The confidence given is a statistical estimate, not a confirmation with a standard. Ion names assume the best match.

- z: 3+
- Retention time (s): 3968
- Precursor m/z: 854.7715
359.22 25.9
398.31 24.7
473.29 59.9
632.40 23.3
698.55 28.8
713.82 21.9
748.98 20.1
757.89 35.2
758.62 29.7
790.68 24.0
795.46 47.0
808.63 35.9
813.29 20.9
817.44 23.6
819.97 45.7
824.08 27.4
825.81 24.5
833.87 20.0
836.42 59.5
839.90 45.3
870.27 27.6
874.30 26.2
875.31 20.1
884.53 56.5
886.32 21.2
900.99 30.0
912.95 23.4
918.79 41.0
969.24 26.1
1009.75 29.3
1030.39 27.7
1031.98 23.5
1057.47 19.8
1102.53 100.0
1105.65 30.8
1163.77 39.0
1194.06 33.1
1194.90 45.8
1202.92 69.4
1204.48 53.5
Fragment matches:
- 473.29: y_2 +PK(+229.16)
- 795.46: y_5 +PPQ
- 398.31: y_5^2
- 790.68: y_12^2
- 1009.75: y_16^2
- 1102.53: y_17^2 +W
- 359.22: b_1 +(+229.16)-E
- 632.40: b_3 +WS
- 884.53: b_13^2
- 698.55: y_4 or y_10^2
- 833.87: y_13^2 or b_12^2
Possible sequences:
- (+229.16)-EWSLESSPAQNWTPPQPK(+229.16), carrying a sodium ion in place of a proton (+21.982 Da) at an undetermined site, probability 40%

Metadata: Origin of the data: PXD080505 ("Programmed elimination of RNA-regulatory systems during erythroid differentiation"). The study's record names Homo sapiens and Mus musculus. The study asks how the CTLH (GID) ubiquitin ligase complex, directed by YPEL5, eliminates RNA-regulatory proteins during late erythropoiesis. These runs are the 12 basic reversed-phase fractions of one TMT-multiplexed proteomics experiment on sorted blood reticulocytes, apparently comparing mice deficient in UBE2H or MAEA (CTLH pathway components) with controls. Sample conditions: material: sorted blood reticulocytes; method: TMT multiplexed, SPS-MS3 with FAIMS; fraction: BPRP fraction 07. The proteins had been digested by trypsin. Acquired with CID fragmentation. The fragment scans are low resolution (about ±0.5 m/z).